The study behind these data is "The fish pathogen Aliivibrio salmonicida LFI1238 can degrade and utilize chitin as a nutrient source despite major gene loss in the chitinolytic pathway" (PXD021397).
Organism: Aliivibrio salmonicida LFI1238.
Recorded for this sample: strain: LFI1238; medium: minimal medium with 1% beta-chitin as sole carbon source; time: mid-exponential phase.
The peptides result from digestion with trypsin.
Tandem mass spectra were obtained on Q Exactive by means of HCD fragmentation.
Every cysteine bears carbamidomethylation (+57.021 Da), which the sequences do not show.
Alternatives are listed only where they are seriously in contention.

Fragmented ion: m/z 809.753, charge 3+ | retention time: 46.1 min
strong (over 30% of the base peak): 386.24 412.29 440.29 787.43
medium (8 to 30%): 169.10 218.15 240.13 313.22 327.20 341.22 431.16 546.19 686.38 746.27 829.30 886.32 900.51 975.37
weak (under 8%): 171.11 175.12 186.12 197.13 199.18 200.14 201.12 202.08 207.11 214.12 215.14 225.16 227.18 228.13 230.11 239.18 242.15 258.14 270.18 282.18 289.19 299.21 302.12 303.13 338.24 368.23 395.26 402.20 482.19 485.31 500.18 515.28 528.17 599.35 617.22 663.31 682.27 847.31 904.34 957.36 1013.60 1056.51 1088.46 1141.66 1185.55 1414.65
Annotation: int(PA) 169.10, int(GL) 171.11, int(NV-CO) 186.12, int(VP) 197.13, int(LL-CO) 199.18, y2-H2O 200.14, y2-NH3 201.12, int(SN) 202.08, int(NV) 214.12, int(LT) 215.14, y2 218.15, int(LL) 227.18, int(GLG) 228.13, int(TGA) 230.11, int(PAA) 240.13, int(GAL) 242.15, b3 270.18, y3 289.19, a4 299.21, int(PGM(+15.99)) 302.12, int(TSN) 303.13, b4 327.20, int(GLGI) 341.22, y4-H2O 368.23, y4 386.24, int(TSNV) 402.20, a5 412.29, int(PGM(+15.99)E) 431.16, b5 440.29, y5 485.31, int(PGM(+15.99)ED) 546.19, y6 599.35, int(PGM(+15.99)EDA) 617.22, y7 686.38, y8 787.43, y9 900.51, y10 1013.60, b11 1056.51, y12 1141.66, b12 1185.55, b15 1414.65
Sequence: VGLGIPGM(+15.99)EDAETGALLTSNVPAAK, probability 99%
Mods: oxidation on M8; Chemical formula: C104H175N27O37S; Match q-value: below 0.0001; Species: Aliivibrio salmonicida; Observed mass: 2426.237 Da; Order taken from the database: V1-L3, P6-A11, G14-A15, A24-K25